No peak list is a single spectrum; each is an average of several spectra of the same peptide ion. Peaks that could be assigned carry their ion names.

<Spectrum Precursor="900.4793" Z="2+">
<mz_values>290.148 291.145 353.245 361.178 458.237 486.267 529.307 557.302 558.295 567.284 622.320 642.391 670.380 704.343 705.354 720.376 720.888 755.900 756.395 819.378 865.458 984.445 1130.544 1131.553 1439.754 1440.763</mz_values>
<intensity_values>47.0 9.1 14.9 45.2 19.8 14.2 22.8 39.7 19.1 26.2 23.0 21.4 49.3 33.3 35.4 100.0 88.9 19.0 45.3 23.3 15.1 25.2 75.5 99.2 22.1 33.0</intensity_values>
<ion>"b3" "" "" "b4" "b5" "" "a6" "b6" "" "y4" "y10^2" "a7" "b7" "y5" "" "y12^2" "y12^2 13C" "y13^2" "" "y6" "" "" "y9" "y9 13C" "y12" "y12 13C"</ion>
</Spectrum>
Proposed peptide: AAFAPVLPTLDHC(cam)LFK, confident
Modifications: carbamidomethylation on C13
Molecular formula: C85H130N20O21S

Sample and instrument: Organism of origin: Zea mays. Frag. method: CID.